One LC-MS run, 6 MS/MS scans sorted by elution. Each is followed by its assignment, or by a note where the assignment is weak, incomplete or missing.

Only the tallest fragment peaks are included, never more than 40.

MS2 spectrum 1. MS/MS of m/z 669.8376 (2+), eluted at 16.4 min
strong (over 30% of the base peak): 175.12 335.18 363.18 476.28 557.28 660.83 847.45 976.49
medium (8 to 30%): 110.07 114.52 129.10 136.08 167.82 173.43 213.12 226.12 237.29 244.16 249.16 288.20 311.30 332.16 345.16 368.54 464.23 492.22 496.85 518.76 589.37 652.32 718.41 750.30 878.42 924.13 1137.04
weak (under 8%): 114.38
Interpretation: KN(-nh3)HEEEISTLR
Probability correct: 65%
Fragment assignments:
mz,ion
110.07,Imm-H
175.12,y1
226.12,b2
288.20,y2
335.18,a3
345.16,b3-18
363.18,b3
464.23,a4
476.28,y4
492.22,b4
557.28,y9(2+)
589.37,y5
660.83,precursor-18(2+)
718.41,y6
750.30,b6
847.45,y7
976.49,y8

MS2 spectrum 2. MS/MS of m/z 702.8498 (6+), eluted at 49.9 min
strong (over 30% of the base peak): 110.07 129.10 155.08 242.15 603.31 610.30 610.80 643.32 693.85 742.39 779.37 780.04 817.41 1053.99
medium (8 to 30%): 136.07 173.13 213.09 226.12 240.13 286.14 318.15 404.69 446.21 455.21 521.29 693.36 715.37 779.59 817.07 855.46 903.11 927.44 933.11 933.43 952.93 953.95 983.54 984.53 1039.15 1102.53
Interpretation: HYQTLVIQLPGYPQHQTVTTTEITHHGTC[+71.0371]QDVNHNK picked at isotope +2
Probability correct: 60%
Fragment assignments:
mz,ion
110.07,Imm-H
129.10,y1-18
136.07,Imm-Y
318.15,internal PGY
643.32,b5
742.39,b6
855.46,b7
933.11,y24(3+)
952.93,y16(2+)
983.54,b8
1053.99,y18(2+)

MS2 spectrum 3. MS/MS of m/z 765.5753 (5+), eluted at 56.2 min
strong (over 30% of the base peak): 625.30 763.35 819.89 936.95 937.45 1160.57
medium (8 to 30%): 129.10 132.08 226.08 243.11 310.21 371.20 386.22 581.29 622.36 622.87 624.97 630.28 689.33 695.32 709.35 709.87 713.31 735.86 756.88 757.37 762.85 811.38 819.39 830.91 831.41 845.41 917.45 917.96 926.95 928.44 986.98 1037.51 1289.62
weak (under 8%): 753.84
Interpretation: NQKPKPENQDESELLTVPDGWKEPAFSKEDNPR picked at isotope +1
Probability correct: 20%
Also possible: NQKPKPEN(deam)QDESELLTVPDGWKEPAFSKEDNPR [15%]
Fragment assignments, taking the likeliest candidate:
mz,ion
226.08,b2-17
243.11,b2
386.22,y3
581.29,b10-18(2+)
624.97,y16(3+)
625.30,y16(3+) M+1
630.28,y5
689.33,b12-18(2+)
753.84,b13-18(2+)
762.85,b13(2+)
763.35,b13(2+) M+1
819.39,b14(2+)
819.89,b14(2+) M+1
830.91,y14(2+)
831.41,y14(2+) M+1
845.41,y7
917.45,b16-18(2+)
917.96,b16-17(2+)
928.44,y16-17(2+)
936.95,y16(2+)
937.45,y16(2+) M+1
1160.57,y10
1289.62,y11

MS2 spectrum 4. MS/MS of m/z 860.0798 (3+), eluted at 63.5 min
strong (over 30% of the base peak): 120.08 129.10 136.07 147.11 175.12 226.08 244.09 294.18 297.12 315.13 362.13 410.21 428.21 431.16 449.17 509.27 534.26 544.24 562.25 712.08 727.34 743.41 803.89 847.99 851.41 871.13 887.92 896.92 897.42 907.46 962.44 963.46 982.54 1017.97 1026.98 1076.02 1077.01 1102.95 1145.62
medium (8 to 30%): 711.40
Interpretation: ENALVQMADGNQAQLAMSHLN(deam)GHK
Probability correct: 40%
Also possible: ENALVQMADGN(deam)QAQLAMSHLNGHK [25%]; ENALVQMADGNQ(deam)AQLAMSHLNGHK [5%]; ENALVQMADGNQAQ(deam)LAMSHLNGHK [5%]
Fragment assignments, taking the likeliest candidate:
mz,ion
129.10,y1-18
147.11,y1
226.08,b2-18
244.09,b2
297.12,b3-18
315.13,b3
410.21,b4-18
428.21,b4
509.27,b5-18
803.89,y15(2+)
887.92,y17-18(2+)
896.92,y17(2+)
897.42,y17(2+) M+1
962.44,y18(2+)
1017.97,y19-17(2+)

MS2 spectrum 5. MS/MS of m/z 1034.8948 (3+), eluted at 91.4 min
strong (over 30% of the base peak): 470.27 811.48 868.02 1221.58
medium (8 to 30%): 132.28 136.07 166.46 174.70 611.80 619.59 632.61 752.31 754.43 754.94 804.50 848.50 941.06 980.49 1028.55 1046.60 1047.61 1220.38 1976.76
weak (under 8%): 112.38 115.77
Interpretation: VRPVLPGEPTPPPGLLLFPSGPGGPSDPPTR picked at isotope +1
Probability correct: 35%
Fragment assignments:
mz,ion
470.27,y4
754.43,b15(2+)
848.50,b8
941.06,b18(2+)
980.49,y10
1028.55,y21(2+)
1046.60,b10
1047.61,b10 M+1
1221.58,y13

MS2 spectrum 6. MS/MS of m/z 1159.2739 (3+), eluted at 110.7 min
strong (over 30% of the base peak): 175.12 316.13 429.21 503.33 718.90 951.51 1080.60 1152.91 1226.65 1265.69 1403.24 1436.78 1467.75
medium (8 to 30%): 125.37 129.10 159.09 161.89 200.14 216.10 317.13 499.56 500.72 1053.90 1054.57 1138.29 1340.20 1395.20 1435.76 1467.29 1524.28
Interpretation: WELLQ(deam)QM(ox)NVGTRPINLEPIFQGYIDSLKR
Probability correct: 35%
Fragment assignments:
mz,ion
159.09,Imm-W
175.12,y1
200.14,y3-17(2+)
316.13,b2
429.21,b3
503.33,y4
718.90,y12(2+)
951.51,y8
1226.65,y10
1265.69,y22(2+)
1403.24,y24(2+)
1435.76,y25-64(2+)
1436.78,y12
1467.75,y25(2+)
1524.28,y26(2+)

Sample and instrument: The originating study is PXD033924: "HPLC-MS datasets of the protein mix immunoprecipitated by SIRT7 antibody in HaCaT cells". Sample from Homo sapiens. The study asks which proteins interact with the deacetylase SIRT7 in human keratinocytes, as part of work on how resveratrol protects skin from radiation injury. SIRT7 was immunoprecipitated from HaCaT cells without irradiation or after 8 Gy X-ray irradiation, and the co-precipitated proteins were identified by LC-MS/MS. The sample: strain: HaCaT; material: keratinocyte cell lysate; medium: DMEM with 10% fetal bovine serum. Proteolysis: trypsin. Measured on Orbitrap Fusion (HCD).